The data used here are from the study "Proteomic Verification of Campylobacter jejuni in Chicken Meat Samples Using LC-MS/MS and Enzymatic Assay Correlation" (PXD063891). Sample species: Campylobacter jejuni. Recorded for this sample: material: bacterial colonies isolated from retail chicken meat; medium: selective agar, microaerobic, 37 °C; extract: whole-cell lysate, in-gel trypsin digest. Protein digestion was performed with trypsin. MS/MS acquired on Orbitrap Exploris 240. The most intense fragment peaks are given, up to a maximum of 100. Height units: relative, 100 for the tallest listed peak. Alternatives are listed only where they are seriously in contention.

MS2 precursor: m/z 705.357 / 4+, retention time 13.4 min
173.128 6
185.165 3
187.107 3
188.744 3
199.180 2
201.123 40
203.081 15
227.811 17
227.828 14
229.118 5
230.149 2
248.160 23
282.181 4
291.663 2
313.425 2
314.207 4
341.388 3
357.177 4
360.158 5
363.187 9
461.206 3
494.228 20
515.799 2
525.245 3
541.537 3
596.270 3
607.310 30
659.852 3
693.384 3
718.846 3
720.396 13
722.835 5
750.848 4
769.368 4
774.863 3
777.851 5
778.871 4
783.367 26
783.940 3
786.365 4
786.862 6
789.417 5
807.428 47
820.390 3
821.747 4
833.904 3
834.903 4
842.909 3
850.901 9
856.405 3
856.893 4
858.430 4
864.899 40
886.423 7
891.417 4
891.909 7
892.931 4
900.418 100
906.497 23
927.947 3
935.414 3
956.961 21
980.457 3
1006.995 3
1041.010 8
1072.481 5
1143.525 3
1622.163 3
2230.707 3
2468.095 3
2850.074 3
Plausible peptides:
1. DIQNSVAHDQRTAEYAIVSLIMDTK 0.99
Mods: none
Explained intensity: 68%
Bond coverage: 13 of 24
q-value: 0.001
Measured neutral mass: 2817.399 Da
Order not shown by the fragments: D1-I2, N4-A13, T24-K25
Marked peaks: 187.107 int SV; 201.123 a2; 229.118 b2; 230.149 y2-H2O; 248.160 y2; 314.207 int SLI; 357.177 b3; 360.158 int IMD; 363.187 y3; 461.206 int IMDT; 494.228 y4; 607.310 y5; 718.846 b13(2+); 720.396 y6; 783.367 b14(2+); 789.417 y7-H2O; 807.428 y7; 864.899 b15(2+); 891.417 b16-H2O(2+); 891.909 b16-NH3(2+); 900.418 b16(2+); 906.497 y8; 956.961 b17(2+); 1041.010 b19-H2O(2+)